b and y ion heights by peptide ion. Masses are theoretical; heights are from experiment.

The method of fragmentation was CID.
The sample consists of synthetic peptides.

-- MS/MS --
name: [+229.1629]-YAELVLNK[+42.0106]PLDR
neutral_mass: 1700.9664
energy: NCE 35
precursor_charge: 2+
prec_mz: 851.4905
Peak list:
mass=290.146;height=20 [y_2]
mass=392.719;height=20 [y_6^2]
mass=393.234;height=370 [b_1]
mass=464.271;height=250 [b_2]
mass=500.283;height=440 [y_4]
mass=593.313;height=930 [b_3]
mass=601.853;height=130 [b_8^2]
mass=670.388;height=240 [y_5]
mass=706.397;height=780 [b_4]
mass=706.921;height=270 [b_10^2]
mass=784.431;height=480 [y_6]
mass=805.466;height=1000 [b_5]
mass=897.515;height=730 [y_7]
mass=918.550;height=510 [b_6]
mass=996.584;height=550 [y_8]
mass=1032.593;height=280 [b_7]
mass=1109.668;height=590 [y_9]
mass=1202.698;height=680 [b_8]
mass=1238.710;height=300 [y_10]
mass=1309.747;height=490 [y_11]
mass=1412.835;height=40 [b_10]
mass=1527.862;height=430 [b_11]

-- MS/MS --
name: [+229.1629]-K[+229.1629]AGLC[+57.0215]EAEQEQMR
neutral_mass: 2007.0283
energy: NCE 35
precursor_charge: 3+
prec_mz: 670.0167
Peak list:
mass=294.218;height=89 [b_1^2]
mass=306.159;height=36 [y_2]
mass=329.736;height=89 [b_2^2]
mass=346.163;height=54 [y_5^2]
mass=358.247;height=286 [b_3^2]
mass=414.789;height=268 [b_4^2]
mass=434.218;height=232 [y_3]
mass=494.804;height=607 [b_5^2]
mass=559.326;height=1000 [b_6^2]
mass=563.261;height=143 [y_4]
mass=587.428;height=125 [b_1]
mass=590.740;height=36 [y_9^2]
mass=594.844;height=500 [b_7^2]
mass=647.282;height=161 [y_10^2]
mass=658.465;height=232 [b_2]
mass=659.365;height=500 [b_8^2]
mass=675.792;height=54 [y_11^2]
mass=691.319;height=303 [y_5]
mass=711.311;height=54 [y_12^2]
mass=715.487;height=107 [b_3]
mass=723.395;height=571 [b_9^2]
mass=787.916;height=393 [b_10^2]
mass=820.362;height=214 [y_6]
mass=828.571;height=107 [b_4]
mass=851.945;height=571 [b_11^2]
mass=891.399;height=428 [y_7]
mass=917.466;height=607 [b_12^2]
mass=988.601;height=36 [b_5]
mass=1020.441;height=179 [y_8]
mass=1117.644;height=36 [b_6]
mass=1180.472;height=161 [y_9]
mass=1188.681;height=36 [b_7]
mass=1293.556;height=18 [y_10]
mass=1317.724;height=36 [b_8]
mass=1350.578;height=54 [y_11]
mass=1421.615;height=89 [y_12]

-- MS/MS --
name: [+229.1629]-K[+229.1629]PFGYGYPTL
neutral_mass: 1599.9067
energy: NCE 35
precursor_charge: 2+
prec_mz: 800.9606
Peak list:
mass=330.202;height=150 [y_3]
mass=493.266;height=20 [y_4]
mass=526.321;height=80 [b_5^2]
mass=554.831;height=190 [b_6^2]
mass=587.428;height=260 [b_1]
mass=636.363;height=1000 [b_7^2]
mass=684.889;height=110 [b_8^2]
mass=713.350;height=80 [y_6]
mass=735.413;height=380 [b_9^2]
mass=770.372;height=20 [y_7]
mass=831.549;height=30 [b_3]
mass=888.571;height=20 [b_4]
mass=1014.493;height=120 [y_9]
mass=1051.634;height=60 [b_5]
mass=1108.656;height=70 [b_6]
mass=1271.719;height=470 [b_7]

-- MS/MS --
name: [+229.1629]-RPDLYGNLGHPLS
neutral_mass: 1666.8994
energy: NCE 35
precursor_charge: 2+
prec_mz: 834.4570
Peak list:
mass=316.187;height=70 [y_3]
mass=386.271;height=100 [b_1]
mass=453.246;height=30 [y_4]
mass=479.243;height=10 [y_9^2]
mass=510.267;height=30 [y_5]
mass=523.285;height=30 [b_7^2]
mass=579.827;height=10 [b_8^2]
mass=598.351;height=340 [b_3]
mass=608.338;height=120 [b_9^2]
mass=676.867;height=1000 [b_10^2]
mass=711.435;height=50 [b_4]
mass=725.394;height=200 [b_11^2]
mass=737.394;height=30 [y_7]
mass=781.936;height=660 [b_12^2]
mass=794.416;height=50 [y_8]
mass=874.498;height=30 [b_5]
mass=931.520;height=20 [b_6]
mass=957.479;height=20 [y_9]
mass=1045.563;height=40 [b_7]
mass=1070.563;height=170 [y_10]
mass=1158.647;height=50 [b_8]
mass=1215.668;height=190 [b_9]
mass=1282.643;height=60 [y_12]
mass=1352.727;height=260 [b_10]

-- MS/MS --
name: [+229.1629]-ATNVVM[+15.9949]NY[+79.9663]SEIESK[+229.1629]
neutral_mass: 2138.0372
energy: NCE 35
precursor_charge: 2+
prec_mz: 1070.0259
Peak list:
mass=301.207;height=30 [b_1]
mass=376.276;height=310 [y_1]
mass=402.255;height=120 [b_2]
mass=463.308;height=610 [y_2]
mass=516.298;height=450 [b_3]
mass=592.350;height=410 [y_3]
mass=615.366;height=780 [b_4]
mass=705.434;height=400 [y_4]
mass=713.312;height=70 [y_9^2]
mass=714.435;height=1000 [b_5]
mass=762.846;height=40 [y_10^2]
mass=812.381;height=40 [y_11^2]
mass=834.477;height=100 [y_5]
mass=861.470;height=230 [b_6]
mass=869.402;height=60 [y_12^2]
mass=919.926;height=60 [y_13^2]
mass=921.509;height=350 [y_6]
mass=975.513;height=270 [b_7]
mass=1164.539;height=210 [y_7]
mass=1218.543;height=130 [b_8]
mass=1278.582;height=380 [y_8]
mass=1305.575;height=40 [b_9]
mass=1425.617;height=420 [y_9]
mass=1434.617;height=200 [b_10]
mass=1524.685;height=400 [y_10]
mass=1547.701;height=180 [b_11]
mass=1623.754;height=130 [y_11]
mass=1676.744;height=300 [b_12]
mass=1737.797;height=100 [y_12]
mass=1763.776;height=40 [b_13]
mass=1838.844;height=120 [y_13]

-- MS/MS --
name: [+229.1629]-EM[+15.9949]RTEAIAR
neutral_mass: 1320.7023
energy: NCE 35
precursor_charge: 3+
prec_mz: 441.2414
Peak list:
mass=359.240;height=1000 [y_3]
mass=430.277;height=400 [y_4]
mass=482.242;height=800 [b_6^2]
mass=574.303;height=400 [b_8^2]

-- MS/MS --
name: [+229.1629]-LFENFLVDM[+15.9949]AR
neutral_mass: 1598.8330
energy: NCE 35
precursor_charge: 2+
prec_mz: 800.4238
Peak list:
mass=343.254;height=167 [b_1]
mass=393.191;height=333 [y_3]
mass=619.365;height=333 [b_3]
mass=733.408;height=333 [b_4]
mass=880.477;height=167 [b_5]
mass=993.561;height=167 [b_6]
mass=1092.629;height=333 [b_7]
mass=1207.656;height=1000 [b_8]
mass=1257.593;height=167 [y_10]

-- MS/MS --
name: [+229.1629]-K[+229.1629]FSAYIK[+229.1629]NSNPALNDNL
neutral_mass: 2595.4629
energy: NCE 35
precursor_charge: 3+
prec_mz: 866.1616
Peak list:
mass=411.268;height=13 [b_3^2]
mass=446.786;height=26 [b_4^2]
mass=475.215;height=13 [y_4]
mass=528.318;height=66 [b_5^2]
mass=584.860;height=39 [b_6^2]
mass=587.428;height=13 [b_1]
mass=588.299;height=26 [y_5]
mass=714.886;height=26 [y_11^2]
mass=734.497;height=26 [b_2]
mass=756.389;height=197 [y_7]
mass=763.489;height=211 [b_7^2]
mass=771.428;height=26 [y_12^2]
mass=820.511;height=132 [b_8^2]
mass=821.529;height=39 [b_3]
mass=852.960;height=26 [y_13^2]
mass=892.566;height=13 [b_4]
mass=921.048;height=1000 [b_10^2]
mass=957.464;height=13 [y_9]
mass=969.574;height=53 [b_11^2]
mass=1005.528;height=355 [y_16^2]
mass=1055.629;height=39 [b_5]
mass=1061.635;height=474 [b_13^2]
mass=1071.506;height=26 [y_10]
mass=1118.656;height=158 [b_14^2]
mass=1168.713;height=13 [b_6]
mass=1176.170;height=66 [b_15^2]
mass=1233.191;height=13 [b_16^2]

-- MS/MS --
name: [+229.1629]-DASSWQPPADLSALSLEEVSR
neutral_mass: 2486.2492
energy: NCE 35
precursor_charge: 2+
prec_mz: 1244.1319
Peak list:
mass=416.234;height=30 [b_2]
mass=490.262;height=30 [y_4]
mass=503.266;height=60 [b_3]
mass=590.298;height=100 [b_4]
mass=619.305;height=20 [y_5]
mass=732.389;height=20 [y_6]
mass=776.378;height=140 [b_5]
mass=792.417;height=30 [y_15^2]
mass=819.421;height=60 [y_7]
mass=904.436;height=720 [b_6]
mass=932.505;height=40 [y_8]
mass=993.002;height=10 [y_18^2]
mass=1001.489;height=30 [b_7]
mass=1003.542;height=40 [y_9]
mass=1090.574;height=60 [y_10]
mass=1169.579;height=30 [b_9]
mass=1203.658;height=400 [y_11]
mass=1284.606;height=140 [b_10]
mass=1318.685;height=50 [y_12]
mass=1389.722;height=40 [y_13]
mass=1397.690;height=20 [b_11]
mass=1484.722;height=10 [b_12]
mass=1486.775;height=100 [y_14]
mass=1555.759;height=20 [b_13]
mass=1583.828;height=1000 [y_15]
mass=1668.843;height=30 [b_14]
mass=1711.886;height=30 [y_16]
mass=1897.965;height=30 [y_17]
mass=1984.997;height=20 [y_18]
mass=1998.002;height=10 [b_17]